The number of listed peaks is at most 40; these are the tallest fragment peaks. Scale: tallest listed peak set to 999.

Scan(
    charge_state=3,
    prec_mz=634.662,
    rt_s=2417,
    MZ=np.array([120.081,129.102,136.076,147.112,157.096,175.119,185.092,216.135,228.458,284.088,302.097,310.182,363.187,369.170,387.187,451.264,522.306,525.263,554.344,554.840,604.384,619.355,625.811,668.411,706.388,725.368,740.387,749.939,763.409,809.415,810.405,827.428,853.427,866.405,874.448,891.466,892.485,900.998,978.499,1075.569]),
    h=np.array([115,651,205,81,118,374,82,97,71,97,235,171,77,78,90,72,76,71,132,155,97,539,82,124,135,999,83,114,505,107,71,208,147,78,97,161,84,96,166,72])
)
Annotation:
m/z 175.119: y1 +R
m/z 451.264: y3 +LY
m/z 522.306: y4 +A
m/z 619.355: y5 +P
m/z 310.182: y5 2+
m/z 706.388: y6 +S
m/z 763.409: y7 +G
m/z 891.466: y8 +Q
m/z 978.499: y9 +S
m/z 1075.569: y10 +P
m/z 216.135: b2 +KS
m/z 157.096: b3 2+ +P
m/z 740.387: b7
m/z 827.428: b8 +S
m/z 874.448: y8-NH3
m/z 809.415: b8-H2O
m/z 810.405: b8-NH3
m/z 185.092: internal-SP
m/z 525.263: internal-PLAQD
m/z 136.076: imm. Y
Sequence: KSPLAQDSPSQGSPALYR [99%]
Formula: C82H132N24O28
Calculated monoisotopic mass: 1900.9643 Da
Backbone bonds with an ion: 12 of 17
Order not fixed by the main ion series: K1-S2, L4-D7, L16-Y17

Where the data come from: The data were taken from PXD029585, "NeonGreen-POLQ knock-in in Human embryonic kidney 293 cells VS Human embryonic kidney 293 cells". The biological material was derived from Homo sapiens. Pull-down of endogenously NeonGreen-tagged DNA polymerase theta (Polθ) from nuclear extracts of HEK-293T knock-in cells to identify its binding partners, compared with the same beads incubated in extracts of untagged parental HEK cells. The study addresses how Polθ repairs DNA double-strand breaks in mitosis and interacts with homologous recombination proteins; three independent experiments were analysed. Experimental condition: strain: HEK-293T; material: nuclear extract; extract: mNeonGreen-Trap immunoprecipitation. Enzyme: trypsin. Precursors were fragmented using HCD; instrument: Orbitrap Exploris 480.